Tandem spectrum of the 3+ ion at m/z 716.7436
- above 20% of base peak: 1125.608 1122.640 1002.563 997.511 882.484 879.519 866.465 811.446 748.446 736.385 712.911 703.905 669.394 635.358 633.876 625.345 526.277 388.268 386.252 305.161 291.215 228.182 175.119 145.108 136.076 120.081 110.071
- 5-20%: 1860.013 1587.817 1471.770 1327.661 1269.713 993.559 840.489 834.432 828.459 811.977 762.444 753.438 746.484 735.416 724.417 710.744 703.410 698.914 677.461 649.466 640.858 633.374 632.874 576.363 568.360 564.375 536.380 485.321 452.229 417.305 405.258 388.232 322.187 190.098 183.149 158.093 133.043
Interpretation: (+144.10)-K(+144.10)FISDK(+144.10)DASVVGFFR, 0.99
Mass error: -0.7 ppm; Explained intensity: 66%; Backbone bonds with an ion: 13 of 14; From protein: Protein disulfide-isomerase A3 (Pdia3, P27773); Organism: Mus musculus; Neutral mass: 2147.209 Da
Fragment ions:
| m/z | ion |
|---|---|
| 882.484 | y8 |
| 633.876 | b7^2 |
| 635.358 | y10^2 |
| 120.081 | imm. F |
| 175.119 | y1 |
| 879.519 | b5 |
| 712.911 | b9^2 |
| 703.905 | b9-H2O^2 |
| 145.108 | whole tag |
| 811.446 | y7 |
| 997.511 | y9 |
| 526.277 | y4 |
| 305.161 | y2-NH3 |
| 625.345 | y5 |
| 669.394 | b8^2 |
| 736.385 | y12^2 |
| 866.465 | y14^2 |
| 762.444 | b10^2 |
| 840.489 | b12^2 |
| 724.417 | y6 |
| 388.232 | internal-DK(+144.10) |
| 158.093 | y1-NH3 |
| 753.438 | b10-H2O^2 |
| 564.375 | b2 |
| 677.461 | b3 |
| 417.305 | b1 |
| 576.363 | b6^2 |
| 1471.770 | y12 |
| 1269.713 | y10 |
| 536.380 | a2 |
| 322.187 | y2 |
| 811.977 | b11^2 |
| 746.484 | b4-H2O |
| 649.466 | a3 |
| 452.229 | y3-NH3 |
| 710.744 | p-H2O^3 |

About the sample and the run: Sample organism: Mus musculus. The sample: material: sperm; itraq mix: Cmtm4 knockout and wild type. Digest: trypsin. The mass spectrometer was Q Exactive.